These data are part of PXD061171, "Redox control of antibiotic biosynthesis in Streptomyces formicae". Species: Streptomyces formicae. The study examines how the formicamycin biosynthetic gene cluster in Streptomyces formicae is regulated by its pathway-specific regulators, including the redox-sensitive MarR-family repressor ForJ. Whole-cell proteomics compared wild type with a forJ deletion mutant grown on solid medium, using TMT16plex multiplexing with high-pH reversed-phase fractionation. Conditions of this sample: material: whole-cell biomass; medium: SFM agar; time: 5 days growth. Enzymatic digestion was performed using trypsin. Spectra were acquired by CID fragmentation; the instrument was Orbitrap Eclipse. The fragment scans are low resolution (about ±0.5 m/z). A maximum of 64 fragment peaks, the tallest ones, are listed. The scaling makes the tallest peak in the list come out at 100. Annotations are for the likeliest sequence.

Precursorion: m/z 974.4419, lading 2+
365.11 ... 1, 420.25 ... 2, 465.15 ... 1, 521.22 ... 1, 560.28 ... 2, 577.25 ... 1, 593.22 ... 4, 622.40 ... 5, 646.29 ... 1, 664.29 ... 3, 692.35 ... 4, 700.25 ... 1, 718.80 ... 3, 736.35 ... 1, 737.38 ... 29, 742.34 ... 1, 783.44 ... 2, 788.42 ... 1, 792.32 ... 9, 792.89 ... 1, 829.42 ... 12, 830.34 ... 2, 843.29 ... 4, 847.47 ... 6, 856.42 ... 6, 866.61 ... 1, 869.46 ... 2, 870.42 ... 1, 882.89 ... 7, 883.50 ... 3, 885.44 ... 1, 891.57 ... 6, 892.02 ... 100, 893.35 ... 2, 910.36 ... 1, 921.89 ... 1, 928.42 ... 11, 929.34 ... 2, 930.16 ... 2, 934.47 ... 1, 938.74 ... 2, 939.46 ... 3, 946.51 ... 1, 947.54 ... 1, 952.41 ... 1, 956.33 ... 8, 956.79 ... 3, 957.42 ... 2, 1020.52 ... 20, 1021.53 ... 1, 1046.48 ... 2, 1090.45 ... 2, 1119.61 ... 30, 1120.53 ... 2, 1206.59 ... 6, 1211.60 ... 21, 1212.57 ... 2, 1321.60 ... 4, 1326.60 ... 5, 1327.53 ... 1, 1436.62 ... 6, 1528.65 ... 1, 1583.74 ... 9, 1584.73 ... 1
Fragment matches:
- b1, 420.25
- b3, 622.40
- b4, 737.38
- y6, 742.34
- y7, 829.42
- y7 M+1, 830.34
- b6, 891.57
- y8, 928.42
- y8 M+1, 929.34
- b7, 1020.52
- b7 M+1, 1021.53
- b8, 1119.61
- b8 M+1, 1120.53
- b9, 1206.59
- y11, 1211.60
- y11 M+1, 1212.57
- b10, 1321.60
- y12, 1326.60
- y12 M+1, 1327.53
- b11, 1436.62
- b12, 1583.74
- b12 M+1, 1584.73
Ranking:
- [TMTpro]-DTTDPGEVSDDFQAF, 99%
Chemical formula: C78[13C]7H123N17[15N]2O33 | Monoisotopic mass: 1946.8706 Da | Intensity explained: 47% | Backbone bonds with an ion: 10 of 14 | Taxon: Streptomyces formicae | Stretches of unproven order: P5-G6, Q13-F15